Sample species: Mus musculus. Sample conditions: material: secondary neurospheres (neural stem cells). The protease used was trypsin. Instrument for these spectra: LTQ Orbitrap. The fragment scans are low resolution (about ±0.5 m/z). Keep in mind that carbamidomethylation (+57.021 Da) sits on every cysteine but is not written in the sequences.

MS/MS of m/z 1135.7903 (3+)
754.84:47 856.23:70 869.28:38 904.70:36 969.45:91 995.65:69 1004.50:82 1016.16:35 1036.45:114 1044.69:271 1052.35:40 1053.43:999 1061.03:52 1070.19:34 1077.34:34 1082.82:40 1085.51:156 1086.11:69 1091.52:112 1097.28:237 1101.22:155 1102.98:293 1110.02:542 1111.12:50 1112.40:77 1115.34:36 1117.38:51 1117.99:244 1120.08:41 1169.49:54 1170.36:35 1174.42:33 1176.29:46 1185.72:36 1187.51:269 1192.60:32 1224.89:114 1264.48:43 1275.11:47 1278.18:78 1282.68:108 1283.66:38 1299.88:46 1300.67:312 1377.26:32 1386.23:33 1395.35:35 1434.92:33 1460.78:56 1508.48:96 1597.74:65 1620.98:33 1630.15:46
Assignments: 869.28 = y7, 1036.45 = y8, 1508.48 = y12, 754.84 = y12++, 969.45 = y16++, 1053.43 = y18++, 1110.02 = y19++, 1174.42 = y20++, 1224.89 = y21++, 1187.51 = b11, 1300.67 = b12, 1597.74 = b15, 1185.72 = b22++, 1004.50 = y18-H3PO4++, 1061.03 = y19-H3PO4++, 1169.49 = b11-H2O, 1282.68 = b12-H2O, 1044.69 = y18-H2O++ or y18-NH3++, 1101.22 = y19-H2O++ or y19-NH3++, 1170.36 = b11-H2O M+1
Peptide candidates:
1. QADVADQQTTELPAENGETENQS[+79.9663]PAS[+79.9663]EEEK | high
Formula: C130H207N37O66P2
Theoretical neutral mass: 3404.3454 Da
Cleavages seen: 9 of 29
Protein match: Non-histone chromosomal protein HMG-14 (Hmgn1, P18608)
Location: 62-91
Order not fixed by the main ion series: Q1-T9, P13-A14, N16-E18, T19-Q22, P24-K30